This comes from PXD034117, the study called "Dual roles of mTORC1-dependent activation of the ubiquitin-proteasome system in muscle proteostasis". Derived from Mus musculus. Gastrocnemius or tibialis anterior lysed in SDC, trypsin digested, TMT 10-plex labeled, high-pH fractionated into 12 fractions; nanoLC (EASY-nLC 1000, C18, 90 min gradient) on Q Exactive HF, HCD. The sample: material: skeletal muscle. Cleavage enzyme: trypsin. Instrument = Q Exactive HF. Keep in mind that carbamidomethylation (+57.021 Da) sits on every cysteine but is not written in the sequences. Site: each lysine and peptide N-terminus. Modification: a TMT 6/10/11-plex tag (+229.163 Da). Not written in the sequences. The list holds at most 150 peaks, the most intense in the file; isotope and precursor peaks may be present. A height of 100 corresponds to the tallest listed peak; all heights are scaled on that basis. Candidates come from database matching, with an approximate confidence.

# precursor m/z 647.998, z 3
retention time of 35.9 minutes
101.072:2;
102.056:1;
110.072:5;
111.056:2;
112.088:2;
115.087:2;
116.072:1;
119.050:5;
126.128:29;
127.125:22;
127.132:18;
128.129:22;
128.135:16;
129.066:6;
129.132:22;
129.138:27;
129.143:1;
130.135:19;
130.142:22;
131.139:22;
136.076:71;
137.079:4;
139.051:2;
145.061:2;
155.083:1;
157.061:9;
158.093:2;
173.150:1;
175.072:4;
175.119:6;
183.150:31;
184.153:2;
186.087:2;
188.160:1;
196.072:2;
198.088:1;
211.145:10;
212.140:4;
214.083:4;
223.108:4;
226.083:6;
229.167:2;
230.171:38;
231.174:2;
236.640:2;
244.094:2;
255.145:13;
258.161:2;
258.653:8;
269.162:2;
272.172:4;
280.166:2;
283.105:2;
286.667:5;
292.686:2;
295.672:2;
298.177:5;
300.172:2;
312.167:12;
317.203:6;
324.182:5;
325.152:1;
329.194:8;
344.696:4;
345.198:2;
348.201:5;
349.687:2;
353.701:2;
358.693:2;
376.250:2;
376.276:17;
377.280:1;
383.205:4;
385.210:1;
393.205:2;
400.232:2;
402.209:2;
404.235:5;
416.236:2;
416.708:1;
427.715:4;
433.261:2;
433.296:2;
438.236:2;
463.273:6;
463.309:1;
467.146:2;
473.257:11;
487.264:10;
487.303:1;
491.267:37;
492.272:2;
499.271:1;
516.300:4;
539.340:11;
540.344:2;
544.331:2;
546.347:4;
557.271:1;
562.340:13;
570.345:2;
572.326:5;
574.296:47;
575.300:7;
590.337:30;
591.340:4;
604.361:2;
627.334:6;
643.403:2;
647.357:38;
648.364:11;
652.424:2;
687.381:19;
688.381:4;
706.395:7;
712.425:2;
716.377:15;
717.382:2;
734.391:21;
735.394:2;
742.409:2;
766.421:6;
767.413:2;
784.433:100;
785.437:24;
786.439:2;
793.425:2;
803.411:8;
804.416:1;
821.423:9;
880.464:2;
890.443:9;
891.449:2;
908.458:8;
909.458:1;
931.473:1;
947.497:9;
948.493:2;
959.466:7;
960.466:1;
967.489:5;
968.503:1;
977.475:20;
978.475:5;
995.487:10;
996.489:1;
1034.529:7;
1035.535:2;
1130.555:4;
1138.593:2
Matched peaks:
175.119: y1 +R
272.172: y2 +P
329.194: y3 +G
400.232: y4 +A
487.264: y5 +S
574.296: y6 +S
687.381: y7 +I
784.433: y8 +P
947.497: y9 +Y
1034.529: y10 +S
317.203: b1 +S
404.235: b2 +S
491.267: b3 +S
590.337: b4 +V
734.391: b6 +GS
821.423: b7 +S
908.458: b8 +S
995.487: b9 +S
158.093: y1-NH3
255.145: y2-NH3
312.167: y3-NH3
383.205: y4-NH3
557.271: y6-NH3
766.421: y8-H2O
767.413: y8-NH3
473.257: b3-H2O
572.326: b4-H2O
716.377: b6-H2O
803.411: b7-H2O
890.443: b8-H2O
977.475: b9-H2O
463.273: a3
562.340: a4
706.395: a6
793.425: a7
880.464: a8
967.489: a9
101.072: AG-CO internal
129.066: AG internal
145.061: GS internal
155.083: GP internal
157.061: SS-H2O internal
175.072: SS internal
183.150: PI-CO internal
211.145: PI internal
280.166: PIS-H2O internal
298.177: PIS internal
385.210: PISS internal
112.088: R-NH3 immonium
136.076: Y immonium
230.171: intact tag
126.128: reporter ion
127.125: reporter ion
127.132: reporter ion
128.129: reporter ion
128.135: reporter ion
129.132: reporter ion
129.138: reporter ion
129.143: reporter ion
130.135: reporter ion
130.142: reporter ion
131.139: reporter ion
137.079: Y immonium 13C
184.153: PI-CO internal 13C
231.174: intact tag 13C
492.272: b3 13C
575.300: y6 13C
591.340: b4 13C
688.381: y7 13C
717.382: b6-H2O 13C
735.394: b6 13C
785.437: y8 13C
786.439: y8 13C2
804.416: b7-H2O 13C
891.449: b8-H2O 13C
909.458: b8 13C
948.493: y9 13C
978.475: b9-H2O 13C
996.489: b9 13C
1035.535: y10 13C
Proposed peptides:
- SSSVGSSSSYPISSAGPR, 0.99
Modifications: only the fixed ones; Matched intensity: 79%; Backbone bonds with an ion: 16 of 17; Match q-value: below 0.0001; Protein: Plectin (Plec, Q9QXS1); Location: 4391-4408; Species: Mus musculus; Precursor neutral mass: 1940.972 Da